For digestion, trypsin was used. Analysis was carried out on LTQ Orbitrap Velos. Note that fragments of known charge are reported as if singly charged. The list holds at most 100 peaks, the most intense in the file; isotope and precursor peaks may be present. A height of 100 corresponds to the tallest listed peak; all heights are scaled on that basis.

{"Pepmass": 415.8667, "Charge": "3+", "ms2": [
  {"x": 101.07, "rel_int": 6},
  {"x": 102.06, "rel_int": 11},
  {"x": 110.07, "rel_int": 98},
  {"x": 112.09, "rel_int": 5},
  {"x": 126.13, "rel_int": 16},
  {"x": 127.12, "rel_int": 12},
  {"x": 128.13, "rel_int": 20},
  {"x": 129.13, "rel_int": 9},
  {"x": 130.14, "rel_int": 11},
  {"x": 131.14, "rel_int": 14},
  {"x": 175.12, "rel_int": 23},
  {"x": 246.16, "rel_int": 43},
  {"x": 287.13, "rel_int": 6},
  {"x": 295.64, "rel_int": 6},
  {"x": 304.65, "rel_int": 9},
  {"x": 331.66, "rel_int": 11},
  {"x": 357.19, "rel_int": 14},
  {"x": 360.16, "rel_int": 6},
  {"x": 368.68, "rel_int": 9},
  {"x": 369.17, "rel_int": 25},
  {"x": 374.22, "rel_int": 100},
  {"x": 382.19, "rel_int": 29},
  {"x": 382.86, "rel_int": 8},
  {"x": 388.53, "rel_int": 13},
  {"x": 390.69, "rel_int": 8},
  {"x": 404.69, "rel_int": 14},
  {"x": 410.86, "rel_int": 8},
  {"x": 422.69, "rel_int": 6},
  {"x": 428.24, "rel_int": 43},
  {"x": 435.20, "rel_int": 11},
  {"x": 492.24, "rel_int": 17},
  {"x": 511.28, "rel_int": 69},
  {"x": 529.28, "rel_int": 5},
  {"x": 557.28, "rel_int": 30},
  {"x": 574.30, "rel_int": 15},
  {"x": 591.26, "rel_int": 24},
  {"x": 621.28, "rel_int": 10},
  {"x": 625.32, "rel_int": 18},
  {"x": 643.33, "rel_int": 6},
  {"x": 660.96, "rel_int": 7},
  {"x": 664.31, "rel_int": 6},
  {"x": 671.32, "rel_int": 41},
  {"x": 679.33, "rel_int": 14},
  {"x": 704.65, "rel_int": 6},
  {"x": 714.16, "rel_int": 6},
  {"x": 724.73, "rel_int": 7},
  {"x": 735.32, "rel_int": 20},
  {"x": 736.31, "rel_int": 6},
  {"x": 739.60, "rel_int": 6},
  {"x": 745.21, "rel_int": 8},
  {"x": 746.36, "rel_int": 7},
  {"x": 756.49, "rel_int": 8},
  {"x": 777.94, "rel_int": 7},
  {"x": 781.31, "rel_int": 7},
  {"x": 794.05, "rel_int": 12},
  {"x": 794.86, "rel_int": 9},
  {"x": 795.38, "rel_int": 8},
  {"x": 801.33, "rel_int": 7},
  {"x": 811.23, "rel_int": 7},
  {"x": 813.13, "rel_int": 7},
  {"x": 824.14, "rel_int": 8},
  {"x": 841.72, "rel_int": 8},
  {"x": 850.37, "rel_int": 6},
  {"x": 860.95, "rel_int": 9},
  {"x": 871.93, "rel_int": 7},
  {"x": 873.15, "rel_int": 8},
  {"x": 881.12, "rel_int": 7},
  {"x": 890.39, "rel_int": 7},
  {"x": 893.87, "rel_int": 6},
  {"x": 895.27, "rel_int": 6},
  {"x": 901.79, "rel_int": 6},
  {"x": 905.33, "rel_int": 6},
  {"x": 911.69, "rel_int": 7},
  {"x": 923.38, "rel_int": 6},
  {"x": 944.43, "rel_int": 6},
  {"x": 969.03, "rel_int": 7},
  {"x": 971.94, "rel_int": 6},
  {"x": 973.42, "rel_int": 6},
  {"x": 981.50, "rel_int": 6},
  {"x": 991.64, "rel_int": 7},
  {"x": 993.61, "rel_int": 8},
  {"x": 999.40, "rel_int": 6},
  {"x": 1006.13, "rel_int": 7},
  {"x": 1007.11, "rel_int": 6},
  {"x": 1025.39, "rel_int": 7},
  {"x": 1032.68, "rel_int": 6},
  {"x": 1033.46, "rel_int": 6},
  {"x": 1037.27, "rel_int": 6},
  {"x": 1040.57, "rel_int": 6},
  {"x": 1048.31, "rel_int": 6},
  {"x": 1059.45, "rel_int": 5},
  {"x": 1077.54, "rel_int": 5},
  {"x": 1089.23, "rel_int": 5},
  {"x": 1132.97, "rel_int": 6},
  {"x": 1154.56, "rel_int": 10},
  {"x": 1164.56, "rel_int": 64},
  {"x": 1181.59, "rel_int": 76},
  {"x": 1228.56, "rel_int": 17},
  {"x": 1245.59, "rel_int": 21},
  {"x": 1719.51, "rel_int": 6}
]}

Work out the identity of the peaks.
101.07	imm. Q
102.06	imm. E
110.07	imm. H
112.09	imm. R-NH3
126.13	reporter
127.12	reporter
128.13	reporter
129.13	reporter
130.14	reporter
131.14	reporter
175.12	y1
246.16	y2
304.65	y5-NH3²⁺
357.19	y3-NH3
368.68	y6-H2O²⁺
369.17	y6-NH3²⁺
374.22	y3
428.24	b2-CH4SO
435.20	y7²⁺
492.24	b2
511.28	y4
557.28	b3-CH4SO
621.28	b3
625.32	y5
671.32	b4-CH4SO
735.32	b4
1245.59	p

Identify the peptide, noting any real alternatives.
(tmt)-M(ox)DENHQAR (99%)

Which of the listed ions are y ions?
y1, y2, y3, y4, y5 and y7.

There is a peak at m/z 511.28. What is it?
m/z 511.28 corresponds to y4, i.e. the last 4 residues (HQAR), charge 1+.

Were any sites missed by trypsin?
No missed sites.

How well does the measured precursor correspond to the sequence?
With a calculated m/z of 415.8663, the error comes to +1.0 ppm.